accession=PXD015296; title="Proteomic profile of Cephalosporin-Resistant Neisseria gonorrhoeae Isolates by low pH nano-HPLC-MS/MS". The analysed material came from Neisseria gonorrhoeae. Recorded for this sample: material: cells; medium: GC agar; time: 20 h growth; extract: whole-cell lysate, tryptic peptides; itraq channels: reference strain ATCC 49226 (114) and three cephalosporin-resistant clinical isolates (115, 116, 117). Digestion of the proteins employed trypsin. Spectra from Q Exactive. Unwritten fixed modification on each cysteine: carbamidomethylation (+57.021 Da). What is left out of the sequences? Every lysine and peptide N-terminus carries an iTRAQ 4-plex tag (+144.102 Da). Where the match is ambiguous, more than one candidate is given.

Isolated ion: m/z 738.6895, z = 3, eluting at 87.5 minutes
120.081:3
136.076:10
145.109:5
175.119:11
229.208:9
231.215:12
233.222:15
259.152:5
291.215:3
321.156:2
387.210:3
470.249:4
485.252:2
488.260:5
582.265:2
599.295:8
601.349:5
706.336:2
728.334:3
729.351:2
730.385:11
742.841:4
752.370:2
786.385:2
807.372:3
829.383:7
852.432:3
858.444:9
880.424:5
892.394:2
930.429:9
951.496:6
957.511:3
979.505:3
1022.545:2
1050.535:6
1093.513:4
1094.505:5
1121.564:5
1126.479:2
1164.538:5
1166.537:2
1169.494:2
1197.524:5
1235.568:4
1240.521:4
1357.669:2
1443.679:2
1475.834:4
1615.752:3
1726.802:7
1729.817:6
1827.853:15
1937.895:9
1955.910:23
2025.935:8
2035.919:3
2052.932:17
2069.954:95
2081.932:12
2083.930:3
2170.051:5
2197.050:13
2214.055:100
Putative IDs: {"NQTLEQVAAYTTENFYR + a sodium ion in place of a proton (+21.982 Da) (site open)": "very likely, 90%"}
Source protein: DNAase (NGO_0349, Q5F9P4)
Peak identities: imm. F = 120.08, imm. Y = 136.08, intact tag = 145.11, y1 = 175.12, b1 = 259.15, y2-17 = 321.16, b2 = 387.21, b3-18 = 470.25, y3 = 485.25, b3 = 488.26, y4-17 = 582.27, y4 = 599.30, b4 = 601.35, y5 = 728.33, b5 = 752.37, y13^2+ = 807.37, y6 = 829.38, a6 = 852.43, b6 = 880.42, y7 = 930.43, a7 = 951.50, b7 = 979.51, b8 = 1050.54, y8 = 1093.51, b9 = 1121.56, y9 = 1164.54, y10 = 1235.57, b13 = 1615.75, y14 = 1726.80, b14 = 1729.82, y15 = 1827.85, y16-18 = 1937.90, y16 = 1955.91, parent = 2214.06